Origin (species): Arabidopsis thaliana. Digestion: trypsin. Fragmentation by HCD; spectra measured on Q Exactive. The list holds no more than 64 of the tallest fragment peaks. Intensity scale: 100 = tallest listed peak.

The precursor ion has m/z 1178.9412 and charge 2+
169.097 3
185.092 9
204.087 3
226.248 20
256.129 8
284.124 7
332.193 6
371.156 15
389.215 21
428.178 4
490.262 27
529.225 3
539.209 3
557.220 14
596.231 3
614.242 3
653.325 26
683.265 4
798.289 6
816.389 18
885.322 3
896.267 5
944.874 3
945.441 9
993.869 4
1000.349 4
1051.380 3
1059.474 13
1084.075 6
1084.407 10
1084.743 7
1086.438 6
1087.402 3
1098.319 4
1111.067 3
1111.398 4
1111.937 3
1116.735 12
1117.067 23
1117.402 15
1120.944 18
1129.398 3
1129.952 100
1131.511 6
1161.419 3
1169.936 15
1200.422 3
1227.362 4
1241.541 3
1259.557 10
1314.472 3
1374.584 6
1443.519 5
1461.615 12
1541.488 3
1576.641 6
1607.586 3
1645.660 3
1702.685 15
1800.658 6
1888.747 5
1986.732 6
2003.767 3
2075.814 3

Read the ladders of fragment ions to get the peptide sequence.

The precursor ion at m/z 1178.9412 carries charge 2+, so its neutral mass is 2355.868 Da.

In the y series, reading runs from the C-terminus and begins at water plus a proton (19.018):
y? 332.193: +313.175 = an unread stretch
y? 389.215: +57.022 = G
y? 490.262: +101.047 = T
y? 653.325: +163.063 = Y
y? 816.389: +163.064 = Y
y? 1059.474: +243.085 = possibly D + Q, or E + N, or G + W
y? 1259.557: +200.083 = possibly A + E
y? 1374.584: +115.027 = D
y? 1461.615: +87.031 = S
y? 1576.641: +115.026 = D
y? 1800.658: +224.017 = an unread stretch
y? 1986.732: +186.074 = possibly W, or A + D, or E + G
Mass difference, last y ion to MH+: 370.14 = an unread stretch

b series, N-terminal residue first, counted from a proton (1.007):
b2 185.092: +184.085 = possibly P + S
b3 256.129: +71.037 = A
b4 371.156: +115.027 = D
b5 428.178: +57.022 = G
b6 557.220: +129.042 = E
b7 614.242: +57.022 = G
b? 896.267: +282.025 = an unread stretch
b? 1098.319: +202.052 = possibly D + S
b? 1227.362: +129.043 = E
b? 1541.488: +314.126 = possibly Q + W

From b 614.242, y 1576.641 and the neutral mass: 167.00 = S(+79.97)
From b 1227.362, y 1059.474 and the neutral mass: 71.05 = A

That gives <184.085>ADGEGS(+79.97)DSDEA<243.085>YYTG<313.175>; these steps do not settle the rest.

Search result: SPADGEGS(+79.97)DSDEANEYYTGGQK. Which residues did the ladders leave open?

- SP: calculated 184.085, observed 184.085
- NE: calculated 243.086, observed 243.085
- GQK: calculated 313.175, observed 313.175
The whole peptide comes to 2355.865 Da, against 2355.868 measured.

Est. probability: 0.99
Labelled peaks:
m/z 332.193: y3+
m/z 389.215: y4+
m/z 490.262: y5+
m/z 653.325: y6+
m/z 816.389: y7+
m/z 1059.474: y9+
m/z 1259.557: y11+
m/z 1374.584: y12+
m/z 1461.615: y13+
m/z 1576.641: y14+
m/z 1800.658: y16+
m/z 1986.732: y18+
m/z 993.869: y18++
m/z 1051.380: y19++
m/z 185.092: b2+
m/z 256.129: b3+
m/z 371.156: b4+
m/z 428.178: b5+
m/z 557.220: b6+
m/z 614.242: b7+
m/z 896.267: b9+
m/z 1098.319: b11+
m/z 1227.362: b12+
m/z 1541.488: b15+
m/z 1241.541: y11-H2O+
m/z 1645.660: y15-H3PO4+
m/z 1702.685: y16-H3PO4+
m/z 1888.747: y18-H3PO4+
m/z 944.874: y18-H3PO4++
m/z 2003.767: y19-H3PO4+
m/z 1086.438: y21-H3PO4++
m/z 539.209: b6-H2O+
m/z 596.231: b7-H2O+
m/z 683.265: b8-H3PO4+
m/z 798.289: b9-H3PO4+
m/z 885.322: b10-H3PO4+
m/z 1000.349: b11-H3PO4+
m/z 1129.398: b12-H3PO4+
m/z 1200.422: b13-H3PO4+
m/z 1314.472: b14-H3PO4+
m/z 1443.519: b15-H3PO4+
m/z 529.225: a6+
m/z 1129.952: p-H3PO4++
m/z 1169.936: p-H2O++
m/z 169.097: int. PA
m/z 284.124: int. PAD